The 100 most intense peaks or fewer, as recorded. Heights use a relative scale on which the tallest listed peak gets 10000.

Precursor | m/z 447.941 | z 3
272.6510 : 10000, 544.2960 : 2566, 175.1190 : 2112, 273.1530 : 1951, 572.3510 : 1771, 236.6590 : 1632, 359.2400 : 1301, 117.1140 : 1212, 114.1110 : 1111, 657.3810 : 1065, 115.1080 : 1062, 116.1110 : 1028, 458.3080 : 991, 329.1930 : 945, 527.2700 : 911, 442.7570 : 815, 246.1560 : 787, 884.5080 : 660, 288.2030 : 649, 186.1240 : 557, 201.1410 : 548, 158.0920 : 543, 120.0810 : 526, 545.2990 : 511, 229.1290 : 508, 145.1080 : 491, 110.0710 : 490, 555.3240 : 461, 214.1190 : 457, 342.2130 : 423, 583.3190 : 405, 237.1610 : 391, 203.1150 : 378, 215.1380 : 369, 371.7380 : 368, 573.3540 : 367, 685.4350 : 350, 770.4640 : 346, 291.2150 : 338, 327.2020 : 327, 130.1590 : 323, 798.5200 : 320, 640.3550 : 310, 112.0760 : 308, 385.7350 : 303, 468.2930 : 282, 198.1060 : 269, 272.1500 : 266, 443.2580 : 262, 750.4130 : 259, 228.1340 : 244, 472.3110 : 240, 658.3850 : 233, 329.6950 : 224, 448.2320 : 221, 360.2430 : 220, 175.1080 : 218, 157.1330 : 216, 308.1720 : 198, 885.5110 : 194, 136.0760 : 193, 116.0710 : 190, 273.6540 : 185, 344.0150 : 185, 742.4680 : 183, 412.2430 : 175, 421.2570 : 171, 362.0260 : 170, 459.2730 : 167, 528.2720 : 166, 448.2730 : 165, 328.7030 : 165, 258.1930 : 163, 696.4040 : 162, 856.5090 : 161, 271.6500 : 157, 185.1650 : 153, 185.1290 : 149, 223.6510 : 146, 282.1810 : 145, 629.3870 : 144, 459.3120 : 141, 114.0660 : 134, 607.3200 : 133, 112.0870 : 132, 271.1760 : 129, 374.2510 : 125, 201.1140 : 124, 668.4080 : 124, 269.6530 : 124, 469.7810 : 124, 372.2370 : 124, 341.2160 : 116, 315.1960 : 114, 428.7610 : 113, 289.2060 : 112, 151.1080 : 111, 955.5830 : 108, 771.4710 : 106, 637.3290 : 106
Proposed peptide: (itraq4)-RQDLLNVLAR
P(correct): 99%
Bonds covered: 9 of 9; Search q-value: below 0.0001; From protein: PAT complex subunit CCDC47 (Ccdc47, Q9D024); Protein positions: 227-236; Taxon: Mus musculus; Order taken from the database: none
Assigned peaks: y1 175.12, y2 246.16, y3 359.24, y4 458.31, y5 572.35, y6 685.44, y7 798.52, b1++ 151.11, b2++ 215.14, b3 544.30, b3++ 272.65, b4 657.38, b4++ 329.19, b5 770.46, b5++ 385.74, b6 884.51, b6++ 442.76, y1-NH3 158.09, y2-NH3 229.13, y3-NH3 342.21, y5-NH3 555.32, y6-NH3 668.41, b2-NH3 412.24, b3-NH3 527.27, b4-NH3 640.36, a4 629.39, a5 742.47, a6 856.51, internal LA-CO 157.13, internal LA 185.13, internal NV-CO 186.12, internal NV 214.12, internal LN 228.13, internal LNV 327.20, internal LLN 341.22, R-NH3 immonium 112.09, intact tag 145.11, tag reporter 114.11, tag reporter 115.11, tag reporter 116.11, tag reporter 117.11, b3++ isotope 273.15, b3++ 2nd isotope 273.65, b4++ isotope 329.70, y3 isotope 360.24, b6++ isotope 443.26, y4 isotope 459.31, b3-NH3 isotope 528.27, b3 isotope 545.30, y5 isotope 573.35, b4 isotope 658.39, b5 isotope 771.47, b6 isotope 885.51

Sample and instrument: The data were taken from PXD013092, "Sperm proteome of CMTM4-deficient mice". Taxon: Mus musculus. Conditions of this sample: material: sperm; itraq mix: Cmtm4 knockout and wild type. The protease used was trypsin. Spectra were acquired on Q Exactive.